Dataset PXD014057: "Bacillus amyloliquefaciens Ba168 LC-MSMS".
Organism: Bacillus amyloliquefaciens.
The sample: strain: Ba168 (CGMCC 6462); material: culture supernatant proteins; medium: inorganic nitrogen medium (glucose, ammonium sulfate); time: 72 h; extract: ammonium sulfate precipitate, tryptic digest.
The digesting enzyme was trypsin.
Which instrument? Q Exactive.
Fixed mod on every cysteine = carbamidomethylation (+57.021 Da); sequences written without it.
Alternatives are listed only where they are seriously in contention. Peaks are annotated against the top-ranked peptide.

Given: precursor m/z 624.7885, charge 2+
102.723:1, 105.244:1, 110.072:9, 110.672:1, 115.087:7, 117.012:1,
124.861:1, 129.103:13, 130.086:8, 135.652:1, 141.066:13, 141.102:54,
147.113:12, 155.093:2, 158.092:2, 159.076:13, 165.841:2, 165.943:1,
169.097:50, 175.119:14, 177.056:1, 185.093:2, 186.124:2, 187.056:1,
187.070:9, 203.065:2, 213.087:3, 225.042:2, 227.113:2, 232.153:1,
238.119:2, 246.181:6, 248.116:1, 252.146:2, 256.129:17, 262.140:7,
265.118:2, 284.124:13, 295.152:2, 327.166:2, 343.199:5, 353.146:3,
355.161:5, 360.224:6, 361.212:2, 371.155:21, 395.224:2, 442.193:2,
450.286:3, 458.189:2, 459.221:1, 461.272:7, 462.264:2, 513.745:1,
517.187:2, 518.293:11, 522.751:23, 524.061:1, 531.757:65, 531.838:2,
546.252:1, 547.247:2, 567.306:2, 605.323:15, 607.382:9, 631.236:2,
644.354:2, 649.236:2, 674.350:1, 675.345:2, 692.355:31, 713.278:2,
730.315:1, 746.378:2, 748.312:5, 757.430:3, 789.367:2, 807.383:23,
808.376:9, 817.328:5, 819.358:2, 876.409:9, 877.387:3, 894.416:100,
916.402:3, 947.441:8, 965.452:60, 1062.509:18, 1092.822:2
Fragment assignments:
- 894.42: y9
- 531.76: y11^2
- 965.45: y10
- 141.10: internal PA-28
- 169.10: internal PA
- 692.36: y7
- 522.75: y11-18^2
- 807.38: y8
- 371.16: internal DPAS
- 1062.51: y11
- 256.13: a3
- 605.32: y6
- 284.12: b3
- 129.10: y1-18
- 159.08: a2
- 147.11: y1
- 518.29: y5
- 876.41: y9-18
- 187.07: b2
- 130.09: y1-17
- 947.44: y10-18
- 461.27: y4
- 246.18: y2
- 360.22: y3
- 355.16: b4
- 343.20: y3-17
- 877.39: y9-17
- 213.09: internal DP
- 185.09: internal DP-28
- 442.19: b5
- 203.07: internal SD
- 713.28: b8-18
- 458.19: internal PASDS
- 789.37: y8-18
- 327.17: a4
- 674.35: y7-18
Possible identities:
1. ADPASDSSGTNVK 99%
Chemical formula: C49H81N15O23 | Monoisotopic mass: 1247.5630 Da | Precursor error: -0.4 ppm | Explained intensity: 80% | Cleavages seen: 11 of 12 | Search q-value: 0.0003